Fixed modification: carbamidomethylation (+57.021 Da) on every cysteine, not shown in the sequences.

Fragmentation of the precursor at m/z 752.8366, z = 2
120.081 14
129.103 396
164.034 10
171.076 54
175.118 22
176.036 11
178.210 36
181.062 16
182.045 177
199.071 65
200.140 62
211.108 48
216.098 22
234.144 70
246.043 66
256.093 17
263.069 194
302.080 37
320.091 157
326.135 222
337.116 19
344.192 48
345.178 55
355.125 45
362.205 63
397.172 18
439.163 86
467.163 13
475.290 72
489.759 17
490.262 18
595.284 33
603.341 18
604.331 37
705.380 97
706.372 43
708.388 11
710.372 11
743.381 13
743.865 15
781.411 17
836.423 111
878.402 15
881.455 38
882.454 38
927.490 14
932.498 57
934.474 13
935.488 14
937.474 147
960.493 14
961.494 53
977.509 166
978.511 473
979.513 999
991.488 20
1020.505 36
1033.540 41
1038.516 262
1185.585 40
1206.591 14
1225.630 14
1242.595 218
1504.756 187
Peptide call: DM(ox)GFTTMTEIQSK - near certain, 99%
Mods: oxidation on M2
Chemical formula: C62H101N15O24S2
Calculated monoisotopic mass: 1503.6585 Da
From protein: ATP-dependent RNA helicase (LOC113496753, A0A7E5VUR3)
Protein positions: 141-153
Protein's organism: Trichoplusia ni
Neutral mass: 1503.659 Da
Order not fixed by the main ion series: D1-M2, S12-K13
What each peak is: 234.144: y_2 +SK | 362.205: y_3 +Q | 475.290: y_4 +I | 604.331: y_5 +E | 705.380: y_6 +T | 836.423: y_7 +M | 937.474: y_8 +T | 1038.516: y_9 +T | 1185.585: y_10 +F | 1242.595: y_11 +G | 263.069: b_2 +DM(ox) | 320.091: b_3 +G | 467.163: b_4 +F | 129.103: y_1-H2O | 344.192: y_3-H2O | 345.178: y_3-NH3 | 1020.505: y_9-H2O | 199.071: b_2-CH4SO | 256.093: b_3-CH4SO | 302.080: b_3-H2O | 439.163: a_4 | 120.081: Imm-F

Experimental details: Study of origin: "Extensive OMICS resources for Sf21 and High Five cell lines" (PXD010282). The study's record names Spodoptera frugiperda and Trichoplusia ni. Recorded for this sample: strain: High Five; material: cells; extract: tryptic peptides, high pH reversed-phase prefractionated; method: MaxQuant Andromeda peak list, HCD FTMS. The digesting enzyme was trypsin. The software merged each recognised isotope cluster into one peak at charge 1.